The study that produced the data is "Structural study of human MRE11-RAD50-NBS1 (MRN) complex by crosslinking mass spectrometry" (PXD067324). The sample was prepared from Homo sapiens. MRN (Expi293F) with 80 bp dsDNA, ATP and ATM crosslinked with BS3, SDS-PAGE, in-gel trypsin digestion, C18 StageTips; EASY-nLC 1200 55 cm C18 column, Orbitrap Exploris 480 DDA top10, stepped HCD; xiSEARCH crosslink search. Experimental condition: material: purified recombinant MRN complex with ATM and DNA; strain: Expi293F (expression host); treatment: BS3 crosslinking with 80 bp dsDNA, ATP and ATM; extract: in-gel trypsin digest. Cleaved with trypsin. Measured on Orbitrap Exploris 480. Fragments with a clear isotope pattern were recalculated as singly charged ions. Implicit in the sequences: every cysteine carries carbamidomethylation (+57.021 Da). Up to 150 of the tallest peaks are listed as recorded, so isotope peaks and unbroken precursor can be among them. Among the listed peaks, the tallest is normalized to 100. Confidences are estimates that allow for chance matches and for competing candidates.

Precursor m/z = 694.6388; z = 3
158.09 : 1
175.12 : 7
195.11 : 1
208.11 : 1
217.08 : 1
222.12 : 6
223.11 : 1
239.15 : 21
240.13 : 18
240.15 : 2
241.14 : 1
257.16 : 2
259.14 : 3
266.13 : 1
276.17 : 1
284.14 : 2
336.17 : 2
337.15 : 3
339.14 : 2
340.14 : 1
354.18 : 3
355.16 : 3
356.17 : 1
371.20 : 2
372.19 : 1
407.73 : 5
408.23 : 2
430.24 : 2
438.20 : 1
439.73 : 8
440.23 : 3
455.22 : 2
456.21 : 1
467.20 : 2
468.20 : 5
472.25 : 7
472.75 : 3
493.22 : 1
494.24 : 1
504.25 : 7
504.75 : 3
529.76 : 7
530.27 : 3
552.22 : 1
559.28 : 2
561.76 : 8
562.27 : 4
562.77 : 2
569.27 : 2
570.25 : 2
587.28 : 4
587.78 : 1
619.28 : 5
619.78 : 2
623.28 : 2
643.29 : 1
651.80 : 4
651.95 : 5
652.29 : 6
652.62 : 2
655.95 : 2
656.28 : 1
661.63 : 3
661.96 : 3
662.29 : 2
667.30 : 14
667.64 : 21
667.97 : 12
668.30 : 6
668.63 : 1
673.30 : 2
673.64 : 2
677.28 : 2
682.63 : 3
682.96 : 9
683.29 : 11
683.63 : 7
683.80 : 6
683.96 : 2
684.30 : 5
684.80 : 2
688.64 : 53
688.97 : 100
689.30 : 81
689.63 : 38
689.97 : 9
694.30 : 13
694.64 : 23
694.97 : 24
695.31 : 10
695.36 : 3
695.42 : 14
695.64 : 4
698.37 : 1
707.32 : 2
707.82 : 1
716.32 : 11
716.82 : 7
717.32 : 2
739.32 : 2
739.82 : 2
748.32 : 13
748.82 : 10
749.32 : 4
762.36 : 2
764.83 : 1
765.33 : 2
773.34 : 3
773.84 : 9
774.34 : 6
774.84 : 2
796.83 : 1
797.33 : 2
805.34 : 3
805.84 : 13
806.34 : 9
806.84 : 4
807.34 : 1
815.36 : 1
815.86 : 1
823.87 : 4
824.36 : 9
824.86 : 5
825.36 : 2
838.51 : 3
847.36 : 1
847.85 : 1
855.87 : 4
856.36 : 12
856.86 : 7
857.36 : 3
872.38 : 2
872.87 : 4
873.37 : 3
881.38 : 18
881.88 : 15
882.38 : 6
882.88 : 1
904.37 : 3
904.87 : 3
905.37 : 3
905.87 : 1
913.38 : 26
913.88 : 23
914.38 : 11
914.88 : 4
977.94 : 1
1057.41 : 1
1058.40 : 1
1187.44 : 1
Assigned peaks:
- y1-NH3, 158.09
- y1, 175.12
- internal TN[Deamidated], 217.08
- b2-H2O, 239.15
- b2-NH3, 240.13
- b2-H2O isotope, 240.15
- b2-NH3 isotope, 241.14
- b2, 257.16
- y2-NH3, 259.14
- y2, 276.17
- b3-NH3, 354.18
- b3, 371.20
- y7-CH4SO 2+, 407.73
- y7-CH4SO 2+ isotope, 408.23
- y4-CH4SO, 430.24
- y7 2+, 439.73
- y7 2+ isotope, 440.23
- b4-NH3, 455.22
- b4, 472.25
- y4, 494.24
- y8 2+, 504.25
- y8 2+ isotope, 504.75
- y9-CH4SO 2+, 529.76
- y9-CH4SO 2+ isotope, 530.27
- a5, 559.28
- y9 2+, 561.76
- y9 2+ isotope, 562.27
- y9 2+ 2nd isotope, 562.77
- b5-H2O, 569.27
- b5-NH3, 570.25
- b5, 587.28
- y10 2+, 619.28
- y10 2+ isotope, 619.78
- y5, 623.28
- y16 3+, 651.95
- y16 3+ isotope, 652.29
- y16 3+ 2nd isotope, 652.62
- prec-CH4SO 3+, 673.30
- prec-CH4SO 3+ isotope, 673.64
- prec-H2O 3+, 688.64
- prec-NH3 3+, 688.97
- prec-NH3 3+ isotope, 689.30
- prec-NH3 3+ 2nd isotope, 689.63
- prec-NH3 3+ 3rd isotope, 689.97
- prec 3+, 694.64
- prec 3+ isotope, 694.97
- prec 3+ 2nd isotope, 695.31
- prec 3+ 3rd isotope, 695.64
- b6, 716.32
- b6 isotope, 717.32
- y12-H2O 2+, 739.32
- y12-H2O 2+ isotope, 739.82
- y12 2+, 748.32
- y12 2+ isotope, 748.82
- y12 2+ 2nd isotope, 749.32
- y6-NH3, 762.36
- y13-CH4SO 2+, 773.84
- y13-CH4SO 2+ isotope, 774.34
- y13-CH4SO 2+ 2nd isotope, 774.84
- y13-H2O 2+, 796.83
- y13-NH3 2+, 797.33
- y13 2+, 805.84
- y13 2+ isotope, 806.34
- y13 2+ 2nd isotope, 806.84
- y13 2+ 3rd isotope, 807.34
- y14-CH4SO 2+, 824.36
- y14-CH4SO 2+ isotope, 824.86
- y14-CH4SO 2+ 2nd isotope, 825.36
- y14-H2O 2+, 847.36
- y14-H2O 2+ isotope, 847.85
- y14 2+, 856.36
- y14 2+ isotope, 856.86
- y14 2+ 2nd isotope, 857.36
- y15-CH4SO 2+, 881.38
- y15-CH4SO 2+ isotope, 881.88
- y15-CH4SO 2+ 2nd isotope, 882.38
- y15-CH4SO 2+ 3rd isotope, 882.88
- y15-H2O 2+, 904.37
- y15-H2O 2+ isotope, 904.87
- y15-H2O 2+ 2nd isotope, 905.37
- y15-H2O 2+ 3rd isotope, 905.87
- y15 2+, 913.38
- y15 2+ isotope, 913.88
- y15 2+ 2nd isotope, 914.38
- y15 2+ 3rd isotope, 914.88
- b9-H2O, 1057.41
- b9-H2O isotope, 1058.40
- b10-NH3, 1187.44
Candidate: QKNTN[Deamidated]EEDDEVREAM[Oxidation]TR
Certainty: high, 85%
Lower-ranked matches: QKN[Deamidated]TNEEDDEVREAM[Oxidation]TR, very low, 10%
Same sequence; the site is what is uncertain.
Mods: deamidation on N5 and oxidation on M15 | Monoisotopic mass: 2080.8967 Da | Precursor error: -1.0 ppm | Matched intensity: 76%